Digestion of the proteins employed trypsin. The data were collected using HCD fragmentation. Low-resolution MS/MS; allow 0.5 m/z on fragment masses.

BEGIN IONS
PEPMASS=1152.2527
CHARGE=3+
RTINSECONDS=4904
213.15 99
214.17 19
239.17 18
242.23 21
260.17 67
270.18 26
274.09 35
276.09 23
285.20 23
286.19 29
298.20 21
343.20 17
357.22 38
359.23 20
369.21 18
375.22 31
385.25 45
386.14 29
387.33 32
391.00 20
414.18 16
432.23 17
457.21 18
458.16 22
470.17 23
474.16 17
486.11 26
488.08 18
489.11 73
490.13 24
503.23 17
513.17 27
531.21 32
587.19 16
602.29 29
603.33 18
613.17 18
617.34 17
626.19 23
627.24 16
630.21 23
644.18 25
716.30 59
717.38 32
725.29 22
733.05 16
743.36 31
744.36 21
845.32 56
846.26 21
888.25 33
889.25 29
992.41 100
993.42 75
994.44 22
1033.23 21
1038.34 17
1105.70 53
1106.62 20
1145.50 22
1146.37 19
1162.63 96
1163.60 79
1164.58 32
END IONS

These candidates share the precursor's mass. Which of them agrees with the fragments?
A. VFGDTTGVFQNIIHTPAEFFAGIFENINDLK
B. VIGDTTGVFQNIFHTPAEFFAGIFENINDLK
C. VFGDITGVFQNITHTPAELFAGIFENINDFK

B

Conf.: secure, 99%
Fragment annotation:
213.15  b2
242.23  a3 or y2-H2O
260.17  y2
270.18  b3
375.22  y3
385.25  b4
486.11  b5
489.11  y4
490.13  y4 M+1
587.19  b6
602.29  y5
617.34  y11^2
626.19  b7-H2O
644.18  b7
716.30  y6
717.38  y6 M+1
725.29  b8-H2O
743.36  b8
845.32  y7
846.26  y7 M+1
992.41  y8
993.42  y8 M+1
1038.34  b19^2
1105.70  y9 or y19^2
1145.50  y10-NH3
1162.63  y10
1163.60  y10 M+1